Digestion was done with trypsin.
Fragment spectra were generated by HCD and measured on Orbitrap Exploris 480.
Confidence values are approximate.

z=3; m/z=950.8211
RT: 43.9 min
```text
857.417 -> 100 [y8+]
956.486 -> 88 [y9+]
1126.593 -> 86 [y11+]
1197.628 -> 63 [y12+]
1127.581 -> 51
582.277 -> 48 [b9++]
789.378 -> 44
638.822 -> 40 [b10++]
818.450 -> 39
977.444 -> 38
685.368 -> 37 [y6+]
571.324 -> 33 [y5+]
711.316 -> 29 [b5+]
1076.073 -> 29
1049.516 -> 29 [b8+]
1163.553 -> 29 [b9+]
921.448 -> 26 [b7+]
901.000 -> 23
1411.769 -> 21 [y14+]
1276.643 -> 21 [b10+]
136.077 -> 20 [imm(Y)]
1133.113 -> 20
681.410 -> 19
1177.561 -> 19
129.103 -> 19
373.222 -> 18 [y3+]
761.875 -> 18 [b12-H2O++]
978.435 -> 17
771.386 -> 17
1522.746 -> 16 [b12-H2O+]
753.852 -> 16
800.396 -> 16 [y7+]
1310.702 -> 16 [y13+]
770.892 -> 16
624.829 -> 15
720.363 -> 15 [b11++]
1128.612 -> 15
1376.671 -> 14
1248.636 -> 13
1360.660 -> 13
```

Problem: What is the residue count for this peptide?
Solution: 25 residues in total.

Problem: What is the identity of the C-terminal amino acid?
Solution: Arginine, i.e. R.

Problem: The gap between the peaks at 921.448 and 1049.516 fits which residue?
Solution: The difference is 128.068, which corresponds to glutamine (Q), residue mass 128.059.

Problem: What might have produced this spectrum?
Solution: EFRYDPIQNLYTIAGIVGDNPTPTR
Match confidence: confident, 99%